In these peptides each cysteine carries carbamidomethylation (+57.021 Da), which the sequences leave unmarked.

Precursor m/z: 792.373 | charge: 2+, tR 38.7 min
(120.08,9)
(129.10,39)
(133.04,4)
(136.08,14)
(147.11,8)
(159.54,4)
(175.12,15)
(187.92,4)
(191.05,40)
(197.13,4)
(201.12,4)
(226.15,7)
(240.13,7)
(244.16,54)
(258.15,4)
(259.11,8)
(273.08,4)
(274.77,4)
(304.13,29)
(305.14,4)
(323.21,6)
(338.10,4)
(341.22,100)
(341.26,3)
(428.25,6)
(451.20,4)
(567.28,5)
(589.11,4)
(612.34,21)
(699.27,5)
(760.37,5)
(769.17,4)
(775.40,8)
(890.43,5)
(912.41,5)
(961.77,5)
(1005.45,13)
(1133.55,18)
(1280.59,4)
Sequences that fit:
  (+43.01)-M(+15.99)LFKDDYPSSPPK (confident)
Mods: carbamylation on the N-terminus and oxidation on M1
Chemical formula: C71H106N16O23S
Calculated mass: 1582.7337 Da
Protein: SUMO-conjugating enzyme UBC9 (UBE2I, P63279)
Position in protein: 62-74
Species: Homo sapiens
Labelled peaks:
(120.08,9) immonium F
(129.10,39) y1-H2O
(133.04,4) unknown
(136.08,14) immonium Y
(147.11,8) y1
(159.54,4) unknown
(175.12,15) unknown
(187.92,4) unknown
(191.05,40) b1
(197.13,4) unknown
(201.12,4) unknown
(226.15,7) y2-H2O
(240.13,7) b2-CH4SO
(244.16,54) y2
(258.15,4) unknown
(259.11,8) unknown
(273.08,4) unknown
(274.77,4) unknown
(304.13,29) b2
(305.14,4) unknown
(323.21,6) y3-H2O
(338.10,4) unknown
(341.22,100) y3
(341.26,3) unknown
(428.25,6) y4
(451.20,4) b3
(567.28,5) y10++
(589.11,4) unknown
(612.34,21) y6
(699.27,5) unknown
(760.37,5) prec-CH4SO++
(769.17,4) unknown
(775.40,8) y7
(890.43,5) y8
(912.41,5) unknown
(961.77,5) unknown
(1005.45,13) y9
(1133.55,18) y10
(1280.59,4) unknown

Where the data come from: The material is from Homo sapiens. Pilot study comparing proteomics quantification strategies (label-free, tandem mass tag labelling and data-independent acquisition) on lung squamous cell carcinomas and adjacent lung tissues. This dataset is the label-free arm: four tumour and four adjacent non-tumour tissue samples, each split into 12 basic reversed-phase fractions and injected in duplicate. Sample details: material: lung tissue; clinical group: lung squamous cell carcinoma tumor; method: label-free LC-MS/MS, Q Exactive, basic reversed-phase fractionation; fraction: bRPLC fraction 02. Proteins were proteolysed with trypsin. MS2 fragmentation method: HCD.